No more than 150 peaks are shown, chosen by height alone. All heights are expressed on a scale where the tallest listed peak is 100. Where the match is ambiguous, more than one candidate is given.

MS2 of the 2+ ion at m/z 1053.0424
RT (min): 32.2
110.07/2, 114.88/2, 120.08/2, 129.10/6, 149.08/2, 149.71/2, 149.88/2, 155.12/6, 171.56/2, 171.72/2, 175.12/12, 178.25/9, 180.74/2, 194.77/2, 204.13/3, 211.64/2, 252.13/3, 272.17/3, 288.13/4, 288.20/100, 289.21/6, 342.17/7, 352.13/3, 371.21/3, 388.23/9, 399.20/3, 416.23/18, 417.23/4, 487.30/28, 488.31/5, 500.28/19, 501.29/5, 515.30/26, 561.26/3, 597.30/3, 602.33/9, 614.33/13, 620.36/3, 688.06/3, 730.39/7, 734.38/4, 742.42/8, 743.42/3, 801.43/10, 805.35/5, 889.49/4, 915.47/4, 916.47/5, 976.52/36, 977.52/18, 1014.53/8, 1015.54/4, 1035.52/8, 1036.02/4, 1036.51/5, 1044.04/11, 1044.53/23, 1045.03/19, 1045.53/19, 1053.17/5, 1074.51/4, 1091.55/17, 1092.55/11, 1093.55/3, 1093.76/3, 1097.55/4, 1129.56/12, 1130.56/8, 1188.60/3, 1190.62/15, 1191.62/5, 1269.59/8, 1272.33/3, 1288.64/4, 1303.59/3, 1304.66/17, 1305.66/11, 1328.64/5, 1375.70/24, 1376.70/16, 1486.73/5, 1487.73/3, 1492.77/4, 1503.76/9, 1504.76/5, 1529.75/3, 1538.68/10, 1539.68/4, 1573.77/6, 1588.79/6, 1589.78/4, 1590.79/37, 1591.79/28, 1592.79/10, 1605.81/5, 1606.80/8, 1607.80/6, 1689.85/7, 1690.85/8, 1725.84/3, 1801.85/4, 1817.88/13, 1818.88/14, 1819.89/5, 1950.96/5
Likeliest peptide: (+26)-KGGFVSQANVDSFKNPDIR (prob. 90%)
Theoretical neutral mass: 2104.0702 Da; Error: +0.0 ppm; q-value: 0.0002; Precursor neutral mass: 2104.070 Da; Residues the ladder does not order: G2-F4, P16-D17
Interpreted peaks: 175.12 y1+ | 288.20 y2+ | 500.28 y4+ | 614.33 y5+ | 742.42 y6+ | 889.49 y7+ | 976.52 y8+ | 1091.55 y9+ | 1190.62 y10+ | 1304.66 y11+ | 1375.70 y12+ | 1503.76 y13+ | 1590.79 y14+ | 1689.85 y15+ | 1950.96 y18+ | 155.12 b1+ | 416.23 b4+ | 515.30 b5+ | 602.33 b6+ | 730.39 b7+ | 801.43 b8+ | 915.47 b9+ | 1014.53 b10+ | 1129.56 b11+ | 1605.81 b15+ | 1817.88 b17+ | 597.30 y5-NH3+ | 1074.51 y9-NH3+ | 1486.73 y13-NH3+ | 1573.77 y14-NH3+ | 252.13 b3-NH3+ | 399.20 b4-NH3+ | 1588.79 b15-NH3+ | 388.23 a4+ | 487.30 a5+ | 1044.04 precursor-H2O++ | 1044.53 precursor-NH3++ | 120.08 Imm-F | 289.21 y2+ M+1 | 417.23 b4+ M+1 | 488.31 a5+ M+1 | 501.29 y4+ M+1 | 743.42 y6+ M+1 | 977.52 y8+ M+1 | 1015.54 b10+ M+1 | 1045.03 precursor-NH3++ M+1 | 1045.53 precursor-NH3++ M+2 | 1092.55 y9+ M+1 | 1093.55 y9+ M+2 | 1130.56 b11+ M+1 | 1191.62 y10+ M+1 | 1305.66 y11+ M+1 | 1376.70 y12+ M+1 | 1487.73 y13-NH3+ M+1 | 1504.76 y13+ M+1 | 1589.78 b15-NH3+ M+1 | 1591.79 y14+ M+1 | 1592.79 y14+ M+2 | 1606.80 b15+ M+1 | 1607.80 b15+ M+2 | 1690.85 y15+ M+1 | 1818.88 b17+ M+1 | 1819.89 b17+ M+2

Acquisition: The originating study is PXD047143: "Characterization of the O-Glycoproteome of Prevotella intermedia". The sample was taken from Prevotella intermedia ATCC 25611 = DSM 20706. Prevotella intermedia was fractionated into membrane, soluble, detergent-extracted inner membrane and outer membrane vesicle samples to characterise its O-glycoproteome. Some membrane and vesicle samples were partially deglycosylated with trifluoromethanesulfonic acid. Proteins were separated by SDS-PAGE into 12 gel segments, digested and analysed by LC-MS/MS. Sample details: strain: ATCC 25611. Protease: trypsin. The data come from Orbitrap Fusion Lumos.